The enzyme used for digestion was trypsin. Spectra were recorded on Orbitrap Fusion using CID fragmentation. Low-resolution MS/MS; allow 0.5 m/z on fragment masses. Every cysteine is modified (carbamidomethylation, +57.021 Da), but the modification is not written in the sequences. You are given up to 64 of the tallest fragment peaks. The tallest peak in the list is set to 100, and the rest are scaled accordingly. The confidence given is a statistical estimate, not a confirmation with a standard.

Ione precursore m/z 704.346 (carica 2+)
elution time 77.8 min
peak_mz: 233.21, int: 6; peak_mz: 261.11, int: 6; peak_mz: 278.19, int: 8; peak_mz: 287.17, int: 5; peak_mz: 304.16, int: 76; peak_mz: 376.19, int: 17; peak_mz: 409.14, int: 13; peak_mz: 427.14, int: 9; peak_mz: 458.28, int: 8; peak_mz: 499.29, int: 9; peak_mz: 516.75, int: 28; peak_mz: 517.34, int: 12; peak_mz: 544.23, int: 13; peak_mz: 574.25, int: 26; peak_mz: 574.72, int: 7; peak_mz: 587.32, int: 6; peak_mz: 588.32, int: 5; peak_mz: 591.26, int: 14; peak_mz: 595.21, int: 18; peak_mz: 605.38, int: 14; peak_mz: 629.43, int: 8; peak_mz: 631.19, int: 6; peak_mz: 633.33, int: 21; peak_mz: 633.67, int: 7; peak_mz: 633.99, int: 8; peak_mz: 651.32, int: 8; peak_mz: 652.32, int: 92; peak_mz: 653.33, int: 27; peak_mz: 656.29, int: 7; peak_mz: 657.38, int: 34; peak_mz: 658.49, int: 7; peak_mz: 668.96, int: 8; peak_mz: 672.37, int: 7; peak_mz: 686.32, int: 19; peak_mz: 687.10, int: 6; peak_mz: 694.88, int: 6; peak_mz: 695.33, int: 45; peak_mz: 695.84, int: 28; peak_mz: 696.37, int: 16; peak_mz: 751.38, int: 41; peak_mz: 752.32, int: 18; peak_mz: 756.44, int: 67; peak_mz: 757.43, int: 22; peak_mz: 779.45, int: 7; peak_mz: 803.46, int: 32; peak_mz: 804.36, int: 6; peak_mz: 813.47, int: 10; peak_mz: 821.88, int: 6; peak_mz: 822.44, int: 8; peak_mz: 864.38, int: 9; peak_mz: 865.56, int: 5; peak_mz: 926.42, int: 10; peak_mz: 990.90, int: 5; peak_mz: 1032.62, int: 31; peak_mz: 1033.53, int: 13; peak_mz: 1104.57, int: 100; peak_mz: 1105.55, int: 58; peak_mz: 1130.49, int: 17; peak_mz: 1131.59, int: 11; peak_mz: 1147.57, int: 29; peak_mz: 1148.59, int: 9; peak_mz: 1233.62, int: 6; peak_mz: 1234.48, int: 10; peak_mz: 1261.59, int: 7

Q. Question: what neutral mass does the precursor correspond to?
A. 1406.677 Da. Working: subtract the proton mass 1.00728 from the m/z, then multiply by 2.

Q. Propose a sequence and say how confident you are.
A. LFDPALVGGEM(+15.99)SR 99%

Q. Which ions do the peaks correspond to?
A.
- a2, 233.21
- b2, 261.11
- b3, 376.19
- y3, 409.14
- y10^2, 516.75
- b5, 544.23
- y11^2, 574.25
- y5, 595.21
- a6, 629.43
- y6, 652.32
- y6 iso1, 653.33
- b6, 657.38
- b6 iso1, 658.49
- precursor-H2O^2, 695.33
- y7, 751.38
- y7 iso1, 752.32
- b7, 756.44
- b7 iso1, 757.43
- b8, 813.47
- y8, 864.38
- y8 iso1, 865.56
- y10, 1032.62
- y10 iso1, 1033.53
- y11-NH3, 1130.49
- y11-NH3 iso1, 1131.59
- y11, 1147.57
- y11 iso1, 1148.59
- b12, 1233.62